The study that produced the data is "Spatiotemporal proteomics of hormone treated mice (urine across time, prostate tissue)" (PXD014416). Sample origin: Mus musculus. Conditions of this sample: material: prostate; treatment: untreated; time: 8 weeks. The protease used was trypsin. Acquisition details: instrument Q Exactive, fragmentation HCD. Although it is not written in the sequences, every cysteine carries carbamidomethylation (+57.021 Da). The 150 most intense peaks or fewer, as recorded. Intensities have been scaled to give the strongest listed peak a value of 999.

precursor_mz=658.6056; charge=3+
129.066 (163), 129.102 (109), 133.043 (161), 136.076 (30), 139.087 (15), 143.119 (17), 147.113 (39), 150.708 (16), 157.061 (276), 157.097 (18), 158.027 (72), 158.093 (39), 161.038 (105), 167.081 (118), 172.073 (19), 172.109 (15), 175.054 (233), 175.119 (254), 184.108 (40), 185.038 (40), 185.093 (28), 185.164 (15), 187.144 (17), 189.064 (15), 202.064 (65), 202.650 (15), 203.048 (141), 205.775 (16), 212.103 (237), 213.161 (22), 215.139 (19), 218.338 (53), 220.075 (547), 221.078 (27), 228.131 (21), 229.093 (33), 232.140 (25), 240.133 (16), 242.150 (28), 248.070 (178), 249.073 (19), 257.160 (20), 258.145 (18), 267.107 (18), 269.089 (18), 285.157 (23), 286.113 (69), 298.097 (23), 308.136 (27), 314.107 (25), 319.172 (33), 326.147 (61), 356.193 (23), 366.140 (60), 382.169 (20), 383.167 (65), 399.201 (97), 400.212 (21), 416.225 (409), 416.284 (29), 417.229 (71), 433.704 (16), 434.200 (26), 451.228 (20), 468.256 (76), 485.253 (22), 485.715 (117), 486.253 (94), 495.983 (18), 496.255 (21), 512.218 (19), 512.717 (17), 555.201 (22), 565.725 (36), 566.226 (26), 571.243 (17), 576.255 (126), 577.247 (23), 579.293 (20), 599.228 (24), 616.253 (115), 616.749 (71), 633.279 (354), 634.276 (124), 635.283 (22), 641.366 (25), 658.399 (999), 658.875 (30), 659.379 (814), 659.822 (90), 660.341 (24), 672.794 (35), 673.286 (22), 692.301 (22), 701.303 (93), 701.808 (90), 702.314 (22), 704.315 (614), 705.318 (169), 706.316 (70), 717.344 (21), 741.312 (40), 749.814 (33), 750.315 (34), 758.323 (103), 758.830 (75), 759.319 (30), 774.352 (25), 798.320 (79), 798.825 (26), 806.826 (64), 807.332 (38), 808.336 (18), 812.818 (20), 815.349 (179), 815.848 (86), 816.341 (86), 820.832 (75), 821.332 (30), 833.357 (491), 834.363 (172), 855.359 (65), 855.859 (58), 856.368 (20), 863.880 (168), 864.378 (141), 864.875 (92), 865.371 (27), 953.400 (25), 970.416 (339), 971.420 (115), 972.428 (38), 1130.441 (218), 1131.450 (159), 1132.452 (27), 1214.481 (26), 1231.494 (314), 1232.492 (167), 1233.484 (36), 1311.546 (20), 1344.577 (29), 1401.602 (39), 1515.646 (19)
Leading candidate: CSPNNGLTCHEAGCPSGR 0.99
Formula: C75H120N28O29S3
Calculated monoisotopic mass: 1972.7938 Da
Intensity explained: 64%
Bonds covered: 16 of 17
From protein: Mucin-2 (Fcgbpl1, E9PVG8)
Position in protein: 2376-2393
Neutral mass: 1972.795 Da
Fragment annotation: 175.119 = y1 | 232.140 = y2 | 319.172 = y3 | 416.225 = y4 | 576.255 = y5 | 633.279 = y6 | 704.315 = y7 | 833.357 = y8 | 970.416 = y9 | 485.715 = y9^2 | 1130.441 = y10 | 565.725 = y10^2 | 1231.494 = y11 | 616.253 = y11^2 | 1344.577 = y12 | 672.794 = y12^2 | 1401.602 = y13 | 701.303 = y13^2 | 1515.646 = y14 | 758.323 = y14^2 | 815.349 = y15^2 | 863.880 = y16^2 | 248.070 = b2 | 158.093 = y1-NH3 | 399.201 = y4-NH3 | 308.136 = y6-H2O^2 | 953.400 = y9-NH3 | 1214.481 = y11-NH3 | 692.301 = y13-H2O^2 | 749.814 = y14-NH3^2 | 806.826 = y15-NH3^2 | 855.359 = y16-NH3^2 | 555.201 = b5-H2O | 133.043 = a1 | 220.075 = a2 | 129.066 = internal AG | 157.097 = internal SP-CO | 167.081 = internal SP-H2O | 172.073 = internal NG | 184.108 = internal PN-CO | 185.093 = internal SP | 187.144 = internal LT-CO | 212.103 = internal PN | 215.139 = internal LT | 229.093 = internal NN | 267.107 = internal HE | 285.157 = internal NGL | 286.113 = internal NNG | 298.097 = internal CH | 326.147 = internal PNN | 383.167 = internal PNNG | 496.255 = internal PNNGL | 221.078 = a2 M+1 | 249.073 = b2 M+1 | 417.229 = y4 M+1 | 566.226 = y10^2 M+1 | 616.749 = y11^2 M+1 | 701.808 = y13^2 M+1 | 702.314 = y13^2 M+2 | 705.318 = y7 M+1 | 706.316 = y7 M+2 | 750.315 = y14-NH3^2 M+1 | 758.830 = y14^2 M+1 | 807.332 = y15-NH3^2 M+1 | 815.848 = y15^2 M+1 | 834.363 = y8 M+1 | 855.859 = y16-NH3^2 M+1 | 856.368 = y16-NH3^2 M+2 | 864.378 = y16^2 M+1 | 864.875 = y16^2 M+2 | 865.371 = y16^2 M+3 | 971.420 = y9 M+1 | 972.428 = y9 M+2 | 1131.450 = y10 M+1 | 1132.452 = y10 M+2 | 1232.492 = y11 M+1